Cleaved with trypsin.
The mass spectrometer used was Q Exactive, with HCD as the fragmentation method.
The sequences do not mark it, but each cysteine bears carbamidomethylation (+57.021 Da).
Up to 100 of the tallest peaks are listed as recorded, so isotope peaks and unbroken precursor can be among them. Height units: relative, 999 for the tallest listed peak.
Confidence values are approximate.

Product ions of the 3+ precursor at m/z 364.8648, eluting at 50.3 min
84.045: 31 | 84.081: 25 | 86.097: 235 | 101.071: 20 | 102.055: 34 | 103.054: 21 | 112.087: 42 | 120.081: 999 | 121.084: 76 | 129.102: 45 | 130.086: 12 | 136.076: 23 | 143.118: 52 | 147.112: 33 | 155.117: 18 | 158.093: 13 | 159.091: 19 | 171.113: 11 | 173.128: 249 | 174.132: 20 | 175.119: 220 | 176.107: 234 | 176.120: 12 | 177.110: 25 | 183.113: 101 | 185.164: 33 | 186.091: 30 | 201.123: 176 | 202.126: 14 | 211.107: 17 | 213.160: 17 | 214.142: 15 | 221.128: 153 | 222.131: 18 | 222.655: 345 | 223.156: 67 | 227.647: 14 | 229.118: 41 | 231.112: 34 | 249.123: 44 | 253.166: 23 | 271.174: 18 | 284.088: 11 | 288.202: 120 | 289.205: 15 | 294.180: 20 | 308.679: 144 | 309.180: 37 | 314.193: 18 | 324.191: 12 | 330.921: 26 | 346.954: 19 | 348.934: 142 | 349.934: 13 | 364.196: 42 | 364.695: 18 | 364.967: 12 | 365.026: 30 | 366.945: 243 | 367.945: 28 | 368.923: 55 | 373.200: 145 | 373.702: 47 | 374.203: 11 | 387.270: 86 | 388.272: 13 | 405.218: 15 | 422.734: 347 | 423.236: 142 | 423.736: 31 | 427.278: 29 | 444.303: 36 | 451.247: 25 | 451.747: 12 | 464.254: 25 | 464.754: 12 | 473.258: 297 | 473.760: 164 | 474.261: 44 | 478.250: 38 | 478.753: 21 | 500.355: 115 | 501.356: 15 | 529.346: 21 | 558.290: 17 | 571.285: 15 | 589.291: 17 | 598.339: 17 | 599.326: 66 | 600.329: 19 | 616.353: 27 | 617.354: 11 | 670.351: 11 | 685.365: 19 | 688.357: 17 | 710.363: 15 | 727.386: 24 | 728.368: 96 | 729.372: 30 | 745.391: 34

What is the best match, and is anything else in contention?
FTVEGDLRR (secure, 99%)

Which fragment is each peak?
  175.119 y1
  444.303 y3
  222.655 y3 2+
  616.353 y5
  308.679 y5 2+
  745.391 y6
  373.200 y6 2+
  422.734 y7 2+
  473.258 y8 2+
  249.123 b2
  158.093 y1-NH3
  314.193 y2-NH3
  427.278 y3-NH3
  214.142 y3-NH3 2+
  598.339 y5-H2O
  599.326 y5-NH3
  727.386 y6-H2O
  728.368 y6-NH3
  464.254 y8-H2O 2+
  231.112 b2-H2O
  221.128 a2
  173.128 internal TV-CO
  183.113 internal TV-H2O
  201.123 internal TV
  211.107 internal VE-H2O
  229.118 internal VE
  84.045 immonium E-H2O
  86.097 immonium L/I
  102.055 immonium E
  112.087 immonium R-NH3
  120.081 immonium F
  121.084 immonium F iso1
  174.132 internal TV-CO iso1
  176.120 y1 iso1
  202.126 internal TV iso1
  222.131 a2 iso1
  223.156 y3 2+ iso1
  309.180 y5 2+ iso1
  373.702 y6 2+ iso1
  374.203 y6 2+ iso2
  423.236 y7 2+ iso1
  423.736 y7 2+ iso2
  464.754 y8-H2O 2+ iso1
  473.760 y8 2+ iso1
  474.261 y8 2+ iso2
  600.329 y5-NH3 iso1
  617.354 y5 iso1
  729.372 y6-NH3 iso1